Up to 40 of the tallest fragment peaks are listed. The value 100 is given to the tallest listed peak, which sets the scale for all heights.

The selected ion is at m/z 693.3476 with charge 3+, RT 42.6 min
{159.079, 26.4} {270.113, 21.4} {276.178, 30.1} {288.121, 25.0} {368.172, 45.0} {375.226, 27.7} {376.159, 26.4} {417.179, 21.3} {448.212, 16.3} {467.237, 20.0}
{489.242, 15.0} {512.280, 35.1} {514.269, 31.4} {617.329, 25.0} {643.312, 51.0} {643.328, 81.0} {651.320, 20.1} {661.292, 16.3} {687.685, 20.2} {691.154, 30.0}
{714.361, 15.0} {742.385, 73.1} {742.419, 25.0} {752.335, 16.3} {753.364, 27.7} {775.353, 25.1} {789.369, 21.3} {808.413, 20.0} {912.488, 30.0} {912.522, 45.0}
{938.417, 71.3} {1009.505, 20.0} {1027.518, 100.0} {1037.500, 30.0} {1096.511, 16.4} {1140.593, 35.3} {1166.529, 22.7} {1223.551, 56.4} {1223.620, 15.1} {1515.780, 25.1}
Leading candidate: DATFKPDYLDGLVMHVEK
Est. probability: 99%
PTMs: none
Share of listed intensity explained: 68%
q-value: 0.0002
Protein: Lipopolysaccharide core heptose(II)-phosphate phosphatase (ais, Q8XDZ8)
Species: Escherichia coli
Marked peaks: {"159.079": "a2", "270.113": "b3-H2O", "288.121": "b3", "368.172": "VMH internal", "375.226": "y3", "417.179": "b4-H2O", "467.237": "VMHV internal", "512.280": "y4", "514.269": "y9^2", "643.312": "b6-NH3", "643.328": "y5", "687.685": "p-NH3^3", "742.385": "y6", "775.353": "b7", "912.488": "y8", "938.417": "b8", "1009.505": "y9-H2O", "1027.518": "y9", "1140.593": "y10", "1166.529": "b10", "1223.551": "b11", "1515.780": "y13"}

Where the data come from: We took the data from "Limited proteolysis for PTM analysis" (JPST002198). Digest: trypsin. MS instrument: TripleTOF 5600.